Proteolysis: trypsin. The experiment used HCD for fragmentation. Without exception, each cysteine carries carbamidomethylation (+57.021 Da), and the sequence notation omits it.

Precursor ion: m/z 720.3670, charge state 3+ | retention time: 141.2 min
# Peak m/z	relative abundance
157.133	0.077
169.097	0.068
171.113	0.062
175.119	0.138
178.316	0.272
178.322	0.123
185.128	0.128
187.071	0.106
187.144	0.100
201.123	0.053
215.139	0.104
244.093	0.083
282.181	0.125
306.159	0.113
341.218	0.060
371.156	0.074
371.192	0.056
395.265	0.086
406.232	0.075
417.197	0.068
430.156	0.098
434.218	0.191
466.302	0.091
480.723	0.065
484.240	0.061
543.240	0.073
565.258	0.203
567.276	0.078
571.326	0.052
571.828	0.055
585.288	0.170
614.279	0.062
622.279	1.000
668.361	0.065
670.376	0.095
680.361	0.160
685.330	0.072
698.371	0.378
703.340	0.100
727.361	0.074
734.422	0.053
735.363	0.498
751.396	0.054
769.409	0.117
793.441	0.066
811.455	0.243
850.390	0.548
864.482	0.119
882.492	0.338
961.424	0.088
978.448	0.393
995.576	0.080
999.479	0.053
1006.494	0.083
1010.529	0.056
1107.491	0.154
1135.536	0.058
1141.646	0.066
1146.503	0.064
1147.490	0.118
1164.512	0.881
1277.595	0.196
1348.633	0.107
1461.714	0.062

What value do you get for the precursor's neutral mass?
2158.079 Da, calculated as (m/z − 1.00728) × 3.

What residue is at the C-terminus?
Arginine, written R.

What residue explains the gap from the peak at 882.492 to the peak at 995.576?
A residue mass of 113.084, that of leucine or isoleucine (L/I), matches the observed gap of 113.084.

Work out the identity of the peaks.
AI-CO internal 157.13
PA internal 169.10
IG internal 171.11
y1 175.12
AI internal 185.13
GE internal 187.07
a2 187.14
b2 215.14
QD internal 244.09
PAI internal 282.18
y2 306.16
DSPA internal 371.16
AIGE internal 371.19
PAIL internal 395.27
b4 417.20
GEQD internal 430.16
y3 434.22
PAILA internal 466.30
y8-H2O(2+) 480.72
y4 565.26
b6-H2O 567.28
b6 585.29
y5 622.28
a7 670.38
b7-H2O 680.36
b7 698.37
y6 735.36
b8-H2O 793.44
b8 811.46
y7 850.39
b9-H2O 864.48
b9 882.49
y8-NH3 961.42
y8 978.45
b10 995.58
y9 1107.49
y10-H2O 1146.50
y10-NH3 1147.49
y10 1164.51
y11 1277.60
y12 1348.63
y13 1461.71

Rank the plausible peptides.
LTDSPAILAIGEQDLGMQMR
Estimated confidence: 99%

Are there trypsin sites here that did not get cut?
Zero missed sites.

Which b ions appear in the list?
b2, b4, b6, b7, b8, b9 and b10.

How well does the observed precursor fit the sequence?
theoretical_mz=720.3660; error=+1.4 ppm.

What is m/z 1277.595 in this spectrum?
m/z 1277.595 is assigned as y11, that is, the last 11 residues (IGEQDLGMQMR), charge 1+.